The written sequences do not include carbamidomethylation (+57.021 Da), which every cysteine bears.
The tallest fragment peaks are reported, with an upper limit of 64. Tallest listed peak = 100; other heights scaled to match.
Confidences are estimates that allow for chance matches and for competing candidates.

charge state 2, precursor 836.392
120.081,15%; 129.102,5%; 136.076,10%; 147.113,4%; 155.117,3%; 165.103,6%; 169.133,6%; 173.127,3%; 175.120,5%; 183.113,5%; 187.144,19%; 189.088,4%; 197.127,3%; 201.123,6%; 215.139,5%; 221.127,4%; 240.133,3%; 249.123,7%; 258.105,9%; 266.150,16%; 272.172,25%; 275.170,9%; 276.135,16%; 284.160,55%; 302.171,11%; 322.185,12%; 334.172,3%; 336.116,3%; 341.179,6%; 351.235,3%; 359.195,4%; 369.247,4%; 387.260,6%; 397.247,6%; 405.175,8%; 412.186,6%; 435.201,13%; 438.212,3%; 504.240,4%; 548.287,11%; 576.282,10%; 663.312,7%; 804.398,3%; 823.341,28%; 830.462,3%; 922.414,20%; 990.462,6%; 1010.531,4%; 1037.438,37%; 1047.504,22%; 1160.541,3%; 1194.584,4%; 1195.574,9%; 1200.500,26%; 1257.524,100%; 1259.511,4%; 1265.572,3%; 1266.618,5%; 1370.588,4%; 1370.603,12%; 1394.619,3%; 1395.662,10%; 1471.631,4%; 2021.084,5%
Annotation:
y1-H2O 129.102
imm(Y) 136.076
y1 147.113
a2 173.127
b2-H2O 183.113
internal TI-CO 187.144
internal ST 189.088
internal TI-H2O 197.127
b2 201.123
internal TI 215.139
y3 275.170
b3-H2O 284.160
b3 302.171
internal STIG 359.195
b4-H2O 397.247
y4 435.201
y5 548.287
y6 663.312
y7 823.341
y8 922.414
y9 1037.438
y10 1200.500
y11 1257.524
y12 1370.603
Proposed peptide: LSTIGYDVCDLCGAK
Chance of being right: 99%
PTMs: only the fixed ones; Explained intensity: 60%; Cleavages seen: 12 of 14; Order not shown by the fragments: L1-S2, G13-A14

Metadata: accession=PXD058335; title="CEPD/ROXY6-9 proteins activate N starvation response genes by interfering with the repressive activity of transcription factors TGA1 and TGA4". The sample was prepared from Arabidopsis thaliana. Sample conditions: strain: Col-0; material: root; treatment: biotin 150 µM, 1 h; extract: streptavidin pull-down of biotinylated proteins. Peptides were generated by digestion with trypsin. Instrument for these spectra: Q Exactive HF. Where isotope peaks gave a fragment's charge, it was converted to its singly charged m/z.